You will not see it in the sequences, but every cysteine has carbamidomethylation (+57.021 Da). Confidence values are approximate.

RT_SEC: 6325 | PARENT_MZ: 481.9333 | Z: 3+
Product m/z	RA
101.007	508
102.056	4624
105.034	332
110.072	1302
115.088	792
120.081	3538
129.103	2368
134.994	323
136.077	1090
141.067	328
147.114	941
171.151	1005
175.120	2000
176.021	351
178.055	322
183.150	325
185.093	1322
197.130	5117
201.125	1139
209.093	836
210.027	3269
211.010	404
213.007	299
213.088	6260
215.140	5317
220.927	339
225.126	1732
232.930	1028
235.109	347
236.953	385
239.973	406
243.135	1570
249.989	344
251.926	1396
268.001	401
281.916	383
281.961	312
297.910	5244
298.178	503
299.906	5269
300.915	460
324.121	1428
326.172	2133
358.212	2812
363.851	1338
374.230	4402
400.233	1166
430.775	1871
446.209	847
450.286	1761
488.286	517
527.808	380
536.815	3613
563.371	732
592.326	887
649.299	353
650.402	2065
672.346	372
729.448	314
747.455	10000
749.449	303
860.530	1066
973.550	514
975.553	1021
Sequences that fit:
1. ELEPDLPSIFKR [99%]
Backbone bonds with an ion: 9 of 11
Fragment ions:
m/z 102.056: a1
m/z 120.081: imm F
m/z 175.120: y1
m/z 185.093: int. PS
m/z 201.125: int. SI
m/z 213.088: int. PD
m/z 215.140: a2
m/z 225.126: b2-H2O
m/z 243.135: b2
m/z 298.178: int. LPS
m/z 326.172: int. PDL
m/z 358.212: y9(3+)
m/z 374.230: y6(2+)
m/z 430.775: y7(2+)
m/z 450.286: y3
m/z 488.286: y8(2+)
m/z 527.808: y9-H2O(2+)
m/z 536.815: y9(2+)
m/z 563.371: y4
m/z 592.326: y10-H2O(2+)
m/z 650.402: y5
m/z 729.448: y6-H2O
m/z 747.455: y6
m/z 860.530: y7
m/z 975.553: y8

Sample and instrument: Peptides were produced with trypsin as the protease. The mass spectrometer was Q Exactive.